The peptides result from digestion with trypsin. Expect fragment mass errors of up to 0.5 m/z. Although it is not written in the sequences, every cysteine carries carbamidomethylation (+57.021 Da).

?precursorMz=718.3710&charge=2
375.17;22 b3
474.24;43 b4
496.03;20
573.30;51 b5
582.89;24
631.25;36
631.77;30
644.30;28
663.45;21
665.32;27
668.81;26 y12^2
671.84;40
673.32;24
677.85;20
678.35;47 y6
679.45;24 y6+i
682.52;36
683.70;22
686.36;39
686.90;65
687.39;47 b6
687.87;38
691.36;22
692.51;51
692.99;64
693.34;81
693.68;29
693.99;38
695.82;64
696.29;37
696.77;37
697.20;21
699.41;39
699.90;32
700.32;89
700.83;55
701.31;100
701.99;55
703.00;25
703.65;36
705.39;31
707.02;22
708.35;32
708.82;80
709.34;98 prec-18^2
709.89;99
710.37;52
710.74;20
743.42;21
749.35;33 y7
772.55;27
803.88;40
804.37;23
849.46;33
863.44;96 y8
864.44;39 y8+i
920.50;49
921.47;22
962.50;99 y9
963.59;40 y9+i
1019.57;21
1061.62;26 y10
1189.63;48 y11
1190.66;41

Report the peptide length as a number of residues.
13 residues long.

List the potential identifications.
VM(+15.99)QVVNADAM(+15.99)VVK (prob. 0.99)

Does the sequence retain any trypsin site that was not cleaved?
There are none.

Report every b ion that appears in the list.
b3, b4, b5 and b6.